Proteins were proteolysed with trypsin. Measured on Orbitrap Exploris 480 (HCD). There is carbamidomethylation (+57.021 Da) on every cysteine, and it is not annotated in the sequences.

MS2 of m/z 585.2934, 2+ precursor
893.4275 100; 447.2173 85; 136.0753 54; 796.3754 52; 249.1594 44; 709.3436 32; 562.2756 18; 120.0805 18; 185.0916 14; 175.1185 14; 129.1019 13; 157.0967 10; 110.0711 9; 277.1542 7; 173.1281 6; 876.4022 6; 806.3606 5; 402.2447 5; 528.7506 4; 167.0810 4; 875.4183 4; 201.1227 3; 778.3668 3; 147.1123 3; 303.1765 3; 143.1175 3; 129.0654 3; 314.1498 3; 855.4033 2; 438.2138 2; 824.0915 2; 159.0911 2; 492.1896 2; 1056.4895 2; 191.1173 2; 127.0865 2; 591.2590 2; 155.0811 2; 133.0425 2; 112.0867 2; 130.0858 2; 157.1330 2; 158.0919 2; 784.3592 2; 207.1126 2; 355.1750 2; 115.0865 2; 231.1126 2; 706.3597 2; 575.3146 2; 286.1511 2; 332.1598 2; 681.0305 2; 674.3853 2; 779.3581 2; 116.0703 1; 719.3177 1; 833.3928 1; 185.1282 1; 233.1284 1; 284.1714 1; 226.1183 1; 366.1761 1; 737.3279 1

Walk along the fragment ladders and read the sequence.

For precursor m/z 585.2934 and charge 2+: neutral mass 1168.572 Da.

Series: y; read from: C-terminus; start: water plus a proton (19.018):
y1 175.1185: +156.1007 = R
y2 303.1765: +128.0580 = Q
y3 402.2447: +99.0682 = V
y4 562.2756: +160.0309 = C(+57.02)
y5 709.3436: +147.0680 = F
y6 796.3754: +87.0318 = S
y7 893.4275: +97.0521 = P
y8 1056.4895: +163.0620 = Y
From the last y ion to the whole peptide (MH+): 113.09 = L/I

Spectrum assigned to IYPSFCVQR (calc. 1168.570 Da). The steps do not tell L from I, so the letters chosen there are not shown by the ladders.

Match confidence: confident
Peak identities:
893.43,y7
447.22,y7 2+
136.08,immonium Y
796.38,y6
249.16,a2
709.34,y5
562.28,y4
120.08,immonium F
185.09,internal-PS
175.12,y1
157.10,internal-PS-CO
277.15,b2
876.40,y7-NH3
402.24,y3
528.75,y8 2+
167.08,internal-PS-H2O
875.42,y7-H2O
778.37,y6-H2O
303.18,y2
314.15,internal-PSF-H2O
438.21,y7-H2O 2+
492.19,internal-PSFC
1056.49,y8
591.26,internal-PSFCV
133.04,immonium C(cam)
112.09,immonium R-NH3
158.09,y1-NH3
355.18,y5 2+
286.15,y2-NH3
332.16,internal-PSF
719.32,internal-PSFCVQ